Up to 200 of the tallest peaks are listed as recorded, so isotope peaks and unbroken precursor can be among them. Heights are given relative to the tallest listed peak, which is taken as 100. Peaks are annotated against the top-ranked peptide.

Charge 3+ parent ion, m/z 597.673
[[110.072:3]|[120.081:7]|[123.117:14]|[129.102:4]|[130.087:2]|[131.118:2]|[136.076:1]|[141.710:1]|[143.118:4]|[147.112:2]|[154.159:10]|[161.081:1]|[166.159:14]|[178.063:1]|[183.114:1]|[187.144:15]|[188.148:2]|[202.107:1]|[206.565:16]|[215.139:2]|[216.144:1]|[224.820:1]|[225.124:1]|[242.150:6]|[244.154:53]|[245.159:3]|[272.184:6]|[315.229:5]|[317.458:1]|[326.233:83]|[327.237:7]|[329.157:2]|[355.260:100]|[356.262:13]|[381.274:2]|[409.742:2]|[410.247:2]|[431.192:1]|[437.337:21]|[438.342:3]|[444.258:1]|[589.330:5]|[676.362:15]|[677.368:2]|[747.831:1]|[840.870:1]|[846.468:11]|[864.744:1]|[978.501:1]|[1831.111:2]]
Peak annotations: y1 +K at 147.112, y6 at 589.330, y7 +S at 676.362, b2 +IQ at 242.150, b7 at 846.468, y1-H2O at 129.102, y1-NH3 at 130.087, b2-NH3 at 225.124, immonium F at 120.081, y7 isotope at 677.368
Candidates:
1) IQIKDTFVGISGTNAVK (strong, 90%)
Share of listed intensity explained: 12% | Bonds covered: 5 of 16 | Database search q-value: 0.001 | Source protein: S-layer protein (PFDSM3638_07005, A0A5C0XQN4) | Residues: 364-380 | Organism: Pyrococcus furiosus | Measured neutral mass: 1789.997 Da | Order not fixed by the main ion series: I1-Q2, I3-F7, V8-I10, G12-V16

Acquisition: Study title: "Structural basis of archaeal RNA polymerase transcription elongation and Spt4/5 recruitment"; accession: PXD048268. The sample was obtained from Pyrococcus furiosus. The sample: strain: HisOnly; material: His-tag affinity eluate from cell lysate; genotype: plasmid expressing 6xHis-tag only; treatment: pulldown bait: His-tag only (control); time: 12 hours growth; medium: half-strength SME with yeast extract, peptone, pyruvate; setting: 95 °C, anaerobic. Enzyme: trypsin. MS used: Q Exactive HF.